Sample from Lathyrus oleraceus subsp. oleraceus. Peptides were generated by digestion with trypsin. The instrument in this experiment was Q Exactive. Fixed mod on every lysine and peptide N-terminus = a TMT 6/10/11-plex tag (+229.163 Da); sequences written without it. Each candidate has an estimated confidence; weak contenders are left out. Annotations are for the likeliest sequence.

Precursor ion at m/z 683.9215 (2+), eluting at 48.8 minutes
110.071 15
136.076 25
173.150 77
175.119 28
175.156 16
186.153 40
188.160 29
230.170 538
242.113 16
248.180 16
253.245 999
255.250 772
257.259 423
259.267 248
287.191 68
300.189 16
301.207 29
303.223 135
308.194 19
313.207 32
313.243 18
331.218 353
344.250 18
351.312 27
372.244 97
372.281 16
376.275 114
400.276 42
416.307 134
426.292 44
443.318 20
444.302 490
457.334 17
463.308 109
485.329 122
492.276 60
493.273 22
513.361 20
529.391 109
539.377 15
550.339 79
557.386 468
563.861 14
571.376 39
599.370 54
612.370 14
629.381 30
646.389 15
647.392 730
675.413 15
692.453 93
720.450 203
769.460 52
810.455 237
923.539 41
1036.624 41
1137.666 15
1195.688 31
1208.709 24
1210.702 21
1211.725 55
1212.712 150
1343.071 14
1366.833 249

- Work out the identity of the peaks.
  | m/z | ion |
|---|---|
| 136.076 | imm Y |
| 230.170 | intact tag |
| 303.223 | a1 |
| 331.218 | b1 |
| 376.275 | y1 |
| 416.307 | a2 |
| 426.292 | b2-H2O |
| 444.302 | b2 |
| 463.308 | y2 |
| 529.391 | a3 |
| 539.377 | b3-H2O |
| 550.339 | y3 |
| 557.386 | b3 |
| 629.381 | y4-H2O |
| 647.392 | y4 |
| 675.413 | p-NH3++ |
| 692.453 | a4 |
| 720.450 | b4 |
| 810.455 | y5 |
| 923.539 | y6 |
| 1036.624 | y7 |
| 1366.833 | p |

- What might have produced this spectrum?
  TLLYPSSK (confidence 99%)

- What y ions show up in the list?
  y1, y2, y3, y4, y5, y6 and y7.

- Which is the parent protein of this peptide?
  Seed linoleate 9S-lipoxygenase-3 (LOX1.3, P09918, Pisum sativum), residues 840 to 847; the same sequence is also encoded elsewhere (other genes: 2).

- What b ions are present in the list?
  b1, b2, b3 and b4.